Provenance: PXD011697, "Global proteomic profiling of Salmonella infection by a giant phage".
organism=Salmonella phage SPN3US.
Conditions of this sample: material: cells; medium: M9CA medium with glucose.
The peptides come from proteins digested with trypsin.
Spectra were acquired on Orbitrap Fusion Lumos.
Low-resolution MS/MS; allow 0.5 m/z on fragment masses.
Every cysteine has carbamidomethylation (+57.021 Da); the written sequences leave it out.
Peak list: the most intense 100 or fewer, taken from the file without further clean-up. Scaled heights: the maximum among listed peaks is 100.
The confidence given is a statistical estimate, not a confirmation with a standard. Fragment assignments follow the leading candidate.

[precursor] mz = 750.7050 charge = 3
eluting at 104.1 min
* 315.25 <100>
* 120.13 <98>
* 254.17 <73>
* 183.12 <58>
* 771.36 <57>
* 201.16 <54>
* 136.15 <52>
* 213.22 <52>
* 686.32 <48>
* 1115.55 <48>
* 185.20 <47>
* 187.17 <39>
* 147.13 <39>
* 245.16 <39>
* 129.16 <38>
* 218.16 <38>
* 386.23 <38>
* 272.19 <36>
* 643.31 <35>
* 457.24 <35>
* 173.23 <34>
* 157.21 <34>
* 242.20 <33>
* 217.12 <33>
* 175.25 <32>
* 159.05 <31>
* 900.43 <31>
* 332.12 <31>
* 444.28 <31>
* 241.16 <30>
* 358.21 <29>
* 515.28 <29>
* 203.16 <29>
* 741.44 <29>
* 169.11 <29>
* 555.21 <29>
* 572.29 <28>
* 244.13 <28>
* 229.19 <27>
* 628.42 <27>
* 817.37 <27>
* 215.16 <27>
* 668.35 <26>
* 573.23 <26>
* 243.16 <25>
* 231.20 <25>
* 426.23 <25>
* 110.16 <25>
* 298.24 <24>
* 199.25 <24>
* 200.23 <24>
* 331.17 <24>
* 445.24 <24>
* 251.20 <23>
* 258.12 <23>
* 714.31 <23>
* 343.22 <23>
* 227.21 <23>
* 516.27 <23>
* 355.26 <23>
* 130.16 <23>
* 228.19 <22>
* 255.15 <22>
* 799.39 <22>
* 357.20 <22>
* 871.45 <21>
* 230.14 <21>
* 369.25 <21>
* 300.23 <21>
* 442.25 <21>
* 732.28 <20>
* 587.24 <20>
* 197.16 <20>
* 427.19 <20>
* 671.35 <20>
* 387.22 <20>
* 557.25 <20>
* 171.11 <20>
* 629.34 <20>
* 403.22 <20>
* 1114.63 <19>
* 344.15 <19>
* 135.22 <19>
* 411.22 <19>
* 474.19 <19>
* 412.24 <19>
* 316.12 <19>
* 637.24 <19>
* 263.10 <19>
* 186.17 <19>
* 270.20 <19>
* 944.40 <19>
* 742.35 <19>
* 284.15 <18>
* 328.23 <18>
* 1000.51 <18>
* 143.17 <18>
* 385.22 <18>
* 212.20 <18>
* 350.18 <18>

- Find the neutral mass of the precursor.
  2249.093 Da, found by subtracting 1.00728 from the m/z and multiplying the difference by 3.

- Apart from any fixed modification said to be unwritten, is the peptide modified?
  No, there is none to report.

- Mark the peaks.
  147.13 y_1 +K, 218.16 y_2 +A, 315.25 y_3 +P, 386.23 y_4 +A, 457.24 y_5 +A, 572.29 y_6 +D, 643.31 y_7 +A, 714.31 y_8 +A, 771.36 y_9 +G, 900.43 y_10 +E, 587.24 y_13(2+) +DSA, 332.12 b_3 +TET, 686.32 b_7, 817.37 b_8 +M, 129.16 y_1-18, 668.35 b_7-18, 799.39 b_8-18, 120.13 imm F

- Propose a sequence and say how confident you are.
  TETGALIMIFDSAEGAADAAPAK
ID confidence: 0.99
Next best: none close

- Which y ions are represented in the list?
  y1, y2, y3, y4, y5, y6, y7, y8, y9, y10 and y13.

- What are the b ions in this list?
  b3, b7 and b8.

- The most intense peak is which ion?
  m/z 315.25 is due to y_3, that is, the last 3 residues (PAK), charge 1+.

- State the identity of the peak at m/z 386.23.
  m/z 386.23 is labelled y_4, which refers to the last 4 residues (APAK), charge 1+.